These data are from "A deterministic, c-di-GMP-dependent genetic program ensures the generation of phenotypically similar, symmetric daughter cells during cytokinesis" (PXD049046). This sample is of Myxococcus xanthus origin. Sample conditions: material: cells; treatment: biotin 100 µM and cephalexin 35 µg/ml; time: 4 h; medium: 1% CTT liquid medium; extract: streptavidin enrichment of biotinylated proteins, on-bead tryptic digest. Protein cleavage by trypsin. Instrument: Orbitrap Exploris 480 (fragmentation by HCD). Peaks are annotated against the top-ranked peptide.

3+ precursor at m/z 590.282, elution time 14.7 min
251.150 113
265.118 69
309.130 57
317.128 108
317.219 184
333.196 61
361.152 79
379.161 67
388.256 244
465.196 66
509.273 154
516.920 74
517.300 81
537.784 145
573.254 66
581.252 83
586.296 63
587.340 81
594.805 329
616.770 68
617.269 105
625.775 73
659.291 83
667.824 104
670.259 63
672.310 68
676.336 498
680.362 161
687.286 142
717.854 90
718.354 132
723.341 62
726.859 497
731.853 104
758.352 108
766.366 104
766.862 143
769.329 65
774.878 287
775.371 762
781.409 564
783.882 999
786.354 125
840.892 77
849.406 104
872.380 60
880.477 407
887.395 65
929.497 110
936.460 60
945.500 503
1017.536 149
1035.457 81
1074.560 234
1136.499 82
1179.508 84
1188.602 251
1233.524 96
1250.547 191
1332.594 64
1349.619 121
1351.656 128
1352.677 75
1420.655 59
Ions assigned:
| m/z | ion |
|---|---|
| 317.219 | y3 |
| 388.256 | y4 |
| 517.300 | y5 |
| 680.362 | y6 |
| 781.409 | y7 |
| 880.477 | y8 |
| 1017.536 | y9 |
| 509.273 | y9 2+ |
| 1074.560 | y10 |
| 537.784 | y10 2+ |
| 1188.602 | y11 |
| 594.805 | y11 2+ |
| 1351.656 | y12 |
| 676.336 | y12 2+ |
| 726.859 | y13 2+ |
| 783.882 | y14 2+ |
| 849.406 | y15 2+ |
| 317.128 | b3 |
| 586.296 | y11-NH3 2+ |
| 667.824 | y12-NH3 2+ |
| 717.854 | y13-H2O 2+ |
| 774.878 | y14-H2O 2+ |
| 775.371 | y14-NH3 2+ |
| 840.892 | y15-NH3 2+ |
| 265.118 | int TY |
| 309.130 | int NGH |
| 361.152 | int NTY-H2O |
| 379.161 | int NTY |
| 465.196 | int TYEA |
| 718.354 | y13-H2O 2+ iso1 |
Proposed sequence: AMNTYNGHVTYEAVAK (prob. 99%)
Modifications: none
Formula: C77H117N21O25S
Theoretical neutral mass: 1767.8250 Da
Bonds covered: 13 of 15
Neutral mass: 1767.824 Da